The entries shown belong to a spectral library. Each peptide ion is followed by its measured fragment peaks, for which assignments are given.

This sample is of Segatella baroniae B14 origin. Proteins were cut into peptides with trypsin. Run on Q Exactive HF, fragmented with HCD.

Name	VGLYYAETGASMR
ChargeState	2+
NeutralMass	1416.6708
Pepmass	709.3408
129.102:8.3[a2] 136.076:45.4[immonium Y] 147.113:7.1 157.097:8.6[b2]
159.091:7.5 175.119:8.5[y1] 225.159:9.3 249.159:9.9
270.181:36.1[b3] 272.175:13.8 275.138:7.5 294.181:7.8
295.183:8.6 299.138:16.1[internal YY-CO] 300.172:6.3 301.173:9.5
320.159:6.7 327.134:8.3[internal YY] 334.176:14.0[internal GLY] 388.222:11.7
392.200:8.7 393.196:9.9 405.252:16.0[a4] 408.224:18.0
409.226:35.3 414.213:9.0 415.216:21.5 433.244:5.3[b4]
521.247:20.7[y5] 523.316:7.5 534.287:6.5 535.292:6.7
563.286:5.6 622.297:39.2[y6] 692.367:12.6 751.339:43.5[y7]
822.376:96.1[y8] 985.439:100.0[y9] 1148.502:42.5[y10] 1318.604:8.5[y12]
END
Confidence: 99%